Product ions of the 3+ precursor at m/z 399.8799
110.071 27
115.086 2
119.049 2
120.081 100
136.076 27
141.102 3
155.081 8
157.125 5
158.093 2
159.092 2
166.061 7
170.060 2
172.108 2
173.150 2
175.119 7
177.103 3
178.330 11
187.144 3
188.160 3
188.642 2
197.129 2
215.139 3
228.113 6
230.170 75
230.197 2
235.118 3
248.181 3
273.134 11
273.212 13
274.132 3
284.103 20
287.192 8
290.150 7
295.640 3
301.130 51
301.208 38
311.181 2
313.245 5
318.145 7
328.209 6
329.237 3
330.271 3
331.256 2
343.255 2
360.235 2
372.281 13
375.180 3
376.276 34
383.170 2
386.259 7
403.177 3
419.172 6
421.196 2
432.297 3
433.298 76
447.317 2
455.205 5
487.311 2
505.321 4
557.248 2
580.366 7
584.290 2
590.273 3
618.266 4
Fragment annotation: 376.276 y1, 188.642 y1++, 433.298 y2, 580.366 y3, 301.130 b2, 455.205 b4, 618.266 b5, 383.170 b6++, 273.134 a2, 590.273 a5, 155.081 int(PG), 235.118 int(HP), 318.145 int(PGY), 110.071 immonium H, 120.081 immonium F, 136.076 immonium Y, 230.170 intact tag
Best match: YHPGYFGK[TMT6plex]
Probability: 95%
Modified residues: a TMT 6/10/11-plex tag on K8 | Elemental formula: C56[13C]4H81N12[15N]O13 | Theoretical neutral mass: 1196.6181 Da | Share of listed intensity explained: 65% | Bonds covered: 5 of 7 | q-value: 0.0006 | Protein: Large ribosomal subunit protein uL15 (RPL27A, P46776) | Position in protein: 48-55 | Precursor neutral mass: 1196.618 Da | Order not shown by the fragments: Y1-H2, P3-G4

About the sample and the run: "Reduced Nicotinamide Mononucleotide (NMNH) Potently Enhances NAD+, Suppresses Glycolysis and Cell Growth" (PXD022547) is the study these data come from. The sample under study is from Homo sapiens. Sample details: material: cultured cells. The peptides result from digestion with trypsin. Which instrument and fragmentation? Orbitrap Fusion Lumos and HCD.